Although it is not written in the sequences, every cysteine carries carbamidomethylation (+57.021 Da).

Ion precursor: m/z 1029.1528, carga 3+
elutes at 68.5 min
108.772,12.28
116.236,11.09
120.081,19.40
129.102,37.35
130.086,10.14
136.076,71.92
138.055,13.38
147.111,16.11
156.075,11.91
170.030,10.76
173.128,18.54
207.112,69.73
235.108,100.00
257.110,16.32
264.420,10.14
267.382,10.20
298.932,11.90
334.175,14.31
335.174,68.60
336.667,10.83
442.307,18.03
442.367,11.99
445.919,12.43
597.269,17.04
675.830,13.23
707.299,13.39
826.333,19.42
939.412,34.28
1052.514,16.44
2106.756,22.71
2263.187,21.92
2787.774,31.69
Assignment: YAVSDLKDENISIADNNGNILNDFDGMK - probable, 90%
Calculated mass: 3084.4346 Da; Precursor error: +0.6 ppm; Share of listed intensity explained: 64%; Measured neutral mass: 3084.437 Da; Order taken from the database: Y1-A2, S4-N19, N22-D23, F24-D25, G26-M27
Peak annotations:
108.772,12.28 (n/a)
116.236,11.09 (n/a)
120.081,19.40 (immonium F)
129.102,37.35 (y1-H2O)
130.086,10.14 (y1-NH3)
136.076,71.92 (immonium Y)
138.055,13.38 (n/a)
147.111,16.11 (y1)
156.075,11.91 (n/a)
170.030,10.76 (n/a)
173.128,18.54 (n/a)
207.112,69.73 (a2)
235.108,100.00 (b2)
257.110,16.32 (n/a)
264.420,10.14 (n/a)
267.382,10.20 (n/a)
298.932,11.90 (n/a)
334.175,14.31 (b3)
335.174,68.60 (y3)
336.667,10.83 (n/a)
442.307,18.03 (n/a)
442.367,11.99 (n/a)
445.919,12.43 (n/a)
597.269,17.04 (y5)
675.830,13.23 (n/a)
707.299,13.39 (n/a)
826.333,19.42 (y7)
939.412,34.28 (y8)
1052.514,16.44 (y9)
2106.756,22.71 (n/a)
2263.187,21.92 (n/a)
2787.774,31.69 (n/a)

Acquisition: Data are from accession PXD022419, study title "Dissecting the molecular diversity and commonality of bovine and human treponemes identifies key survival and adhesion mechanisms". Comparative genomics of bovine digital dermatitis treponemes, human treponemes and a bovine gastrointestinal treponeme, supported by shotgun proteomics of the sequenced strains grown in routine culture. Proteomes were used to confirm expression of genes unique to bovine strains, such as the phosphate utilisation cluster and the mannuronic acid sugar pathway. Protein cleavage by trypsin. Measurements were performed with Q Exactive as the instrument.